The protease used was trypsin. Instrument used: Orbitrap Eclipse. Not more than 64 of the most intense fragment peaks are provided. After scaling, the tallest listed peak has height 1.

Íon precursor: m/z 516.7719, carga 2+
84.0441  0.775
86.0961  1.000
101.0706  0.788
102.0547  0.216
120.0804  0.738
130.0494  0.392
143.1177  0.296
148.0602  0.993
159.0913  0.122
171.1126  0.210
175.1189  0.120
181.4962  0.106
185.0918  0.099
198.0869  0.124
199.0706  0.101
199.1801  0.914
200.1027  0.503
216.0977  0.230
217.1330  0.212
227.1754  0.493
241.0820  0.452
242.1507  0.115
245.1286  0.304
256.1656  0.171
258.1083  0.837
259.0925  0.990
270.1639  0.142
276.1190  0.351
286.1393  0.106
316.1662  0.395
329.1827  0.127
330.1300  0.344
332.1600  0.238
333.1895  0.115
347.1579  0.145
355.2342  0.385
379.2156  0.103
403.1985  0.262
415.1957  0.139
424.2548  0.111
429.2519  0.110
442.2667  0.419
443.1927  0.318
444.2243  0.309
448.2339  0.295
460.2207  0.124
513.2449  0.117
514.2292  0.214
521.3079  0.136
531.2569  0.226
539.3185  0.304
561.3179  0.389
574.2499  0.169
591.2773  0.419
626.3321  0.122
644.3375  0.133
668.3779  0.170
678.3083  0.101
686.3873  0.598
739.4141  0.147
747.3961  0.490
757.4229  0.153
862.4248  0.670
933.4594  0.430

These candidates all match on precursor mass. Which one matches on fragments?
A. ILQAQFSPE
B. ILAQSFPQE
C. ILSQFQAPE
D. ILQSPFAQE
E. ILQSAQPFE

Best fit: D

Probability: 99%
Identified fragments: 148.0602 [y1]; 276.1190 [y2]; 347.1579 [y3]; 591.2773 [y5]; 678.3083 [y6]; 227.1754 [b2]; 355.2342 [b3]; 442.2667 [b4]; 539.3185 [b5]; 686.3873 [b6]; 757.4229 [b7]; 130.0494 [y1-H2O]; 258.1083 [y2-H2O]; 259.0925 [y2-NH3]; 330.1300 [y3-NH3]; 574.2499 [y5-NH3]; 424.2548 [b4-H2O]; 521.3079 [b5-H2O]; 668.3779 [b6-H2O]; 739.4141 [b7-H2O]; 199.1801 [a2]; 185.0918 [int. SP]; 198.0869 [int. QS-H2O]; 200.1027 [int. AQ]; 216.0977 [int. QS]; 217.1330 [int. PF-CO]; 242.1507 [int. LQ]; 245.1286 [int. PF]; 316.1662 [int. PFA]; 329.1827 [int. LQS]; 332.1600 [int. SPF]; 403.1985 [int. SPFA]; 444.2243 [int. PFAQ]; 460.2207 [int. QSPF]; 84.0441 [imm E-H2O]; 86.0961 [imm L/I]; 101.0706 [imm Q]; 102.0547 [imm E]; 120.0804 [imm F]